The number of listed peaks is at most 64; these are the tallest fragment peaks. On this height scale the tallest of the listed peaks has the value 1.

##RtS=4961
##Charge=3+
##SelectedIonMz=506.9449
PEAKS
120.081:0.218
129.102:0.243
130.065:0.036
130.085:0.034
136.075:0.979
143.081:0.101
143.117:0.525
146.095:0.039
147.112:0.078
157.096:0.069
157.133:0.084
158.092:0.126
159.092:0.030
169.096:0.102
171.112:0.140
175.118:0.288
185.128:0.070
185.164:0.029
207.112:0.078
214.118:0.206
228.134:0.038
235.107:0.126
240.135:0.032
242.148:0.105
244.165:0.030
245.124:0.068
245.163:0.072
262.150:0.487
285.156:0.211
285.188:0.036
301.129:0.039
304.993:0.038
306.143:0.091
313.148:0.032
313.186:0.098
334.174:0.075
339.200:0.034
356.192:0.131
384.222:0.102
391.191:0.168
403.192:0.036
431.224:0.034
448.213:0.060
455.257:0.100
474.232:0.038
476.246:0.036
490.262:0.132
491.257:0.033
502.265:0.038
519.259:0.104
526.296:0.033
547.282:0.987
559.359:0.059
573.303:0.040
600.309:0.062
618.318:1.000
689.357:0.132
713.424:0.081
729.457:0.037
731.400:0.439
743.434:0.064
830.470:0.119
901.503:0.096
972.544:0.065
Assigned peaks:
129.10,GV-CO internal
136.08,Imm-Y
143.08,AA internal
143.12,a2
157.10,GV internal
157.13,LA-CO internal
158.09,y1-NH3
171.11,b2
175.12,y1
185.13,LA internal
207.11,YA-CO internal
214.12,AAA internal
228.13,AGV internal
235.11,YA internal
242.15,AAV internal
245.12,y2-NH3
262.15,y2
285.16,AAAA internal
306.14,YAA internal
313.19,AAAV internal
334.17,b3
391.19,y3
476.25,b5
490.26,y4
547.28,b6
600.31,b7-H2O
618.32,b7
689.36,b8
731.40,y7
830.47,y8
901.50,b10
972.54,b11
Rank 1: GLYAAAAAVLAGVESR
Confidence in the match: high
Monoisotopic mass: 1517.8202 Da
Share of listed intensity explained: 80%
Cleavages seen: 13 of 15
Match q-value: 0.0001
Protein: 28S rRNA (cytosine-C(5))-methyltransferase (Nsun5, Q8K4F6)
Residues: 2-17
Taxon: Mus musculus
Measured neutral mass: 1517.813 Da
Order taken from the database: G1-L2

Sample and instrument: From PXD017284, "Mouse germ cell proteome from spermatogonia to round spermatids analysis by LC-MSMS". Organism of origin: Mus musculus. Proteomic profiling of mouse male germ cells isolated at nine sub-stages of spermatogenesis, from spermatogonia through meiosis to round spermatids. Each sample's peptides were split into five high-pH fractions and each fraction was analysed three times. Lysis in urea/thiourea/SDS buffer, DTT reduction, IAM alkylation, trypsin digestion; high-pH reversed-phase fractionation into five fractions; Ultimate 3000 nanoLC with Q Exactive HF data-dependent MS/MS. Recorded for this sample: material: male germ cells; fraction: fraction 5. Digestion was done with trypsin. Spectra were acquired by HCD fragmentation; the instrument was Q Exactive HF.